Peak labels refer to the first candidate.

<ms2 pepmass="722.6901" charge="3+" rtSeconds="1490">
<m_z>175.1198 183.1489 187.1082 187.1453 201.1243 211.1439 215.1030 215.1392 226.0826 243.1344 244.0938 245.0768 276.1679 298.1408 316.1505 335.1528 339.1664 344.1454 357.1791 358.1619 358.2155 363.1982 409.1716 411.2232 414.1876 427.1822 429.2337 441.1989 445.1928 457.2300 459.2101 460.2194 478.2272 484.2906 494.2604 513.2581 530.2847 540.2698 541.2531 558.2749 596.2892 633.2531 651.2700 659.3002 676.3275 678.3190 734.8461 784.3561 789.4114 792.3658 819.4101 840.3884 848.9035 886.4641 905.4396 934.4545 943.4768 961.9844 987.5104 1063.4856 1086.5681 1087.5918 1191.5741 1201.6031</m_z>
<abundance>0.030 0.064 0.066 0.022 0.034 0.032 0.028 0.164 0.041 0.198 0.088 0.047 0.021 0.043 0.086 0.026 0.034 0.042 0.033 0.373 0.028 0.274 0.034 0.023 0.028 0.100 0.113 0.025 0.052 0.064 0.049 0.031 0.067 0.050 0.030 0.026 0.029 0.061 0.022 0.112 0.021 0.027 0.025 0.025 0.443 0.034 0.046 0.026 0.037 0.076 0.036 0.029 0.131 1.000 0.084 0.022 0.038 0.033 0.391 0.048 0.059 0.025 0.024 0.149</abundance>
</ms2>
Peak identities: 175.1198 is y1 +R | 335.1528 is y2 +C(cam) | 819.4101 is y6 | 934.4545 is y7 +D | 1063.4856 is y8 +E | 1191.5741 is y9 +K | 596.2892 is y9++ | 734.8461 is y11++ +NY | 792.3658 is y12++ +D | 848.9035 is y13++ +L | 905.4396 is y14++ +I | 961.9844 is y15++ +L | 244.0938 is b2 +EN | 357.1791 is b3 +L | 459.2101 is y7-NH3++ | 840.3884 is y13-NH3++ | 226.0826 is b2-H2O | 339.1664 is b3-H2O | 1086.5681 is b9-NH3
Interpretation: ENLILDNYKEDKLNEC(cam)R
Conf.: high, 99%
Competing matches: none close
Calculated monoisotopic mass: 2165.0423 Da; Share of listed intensity explained: 16%; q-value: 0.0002; Neutral mass: 2165.048 Da; Stretches of unproven order: E1-N2, N7-Y8, K12-E15

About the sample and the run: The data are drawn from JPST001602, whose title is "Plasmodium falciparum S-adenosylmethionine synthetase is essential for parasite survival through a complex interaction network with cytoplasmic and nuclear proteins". Experimental condition: organism: Plasmodium falciparum; strain: NF54; extract: streptavidin pull-down of biotinylated proteins; method: nanoLC-MS/MS Orbitrap Exploris 480 DDA positive mode. Cleaved with trypsin. Dissociation method: HCD.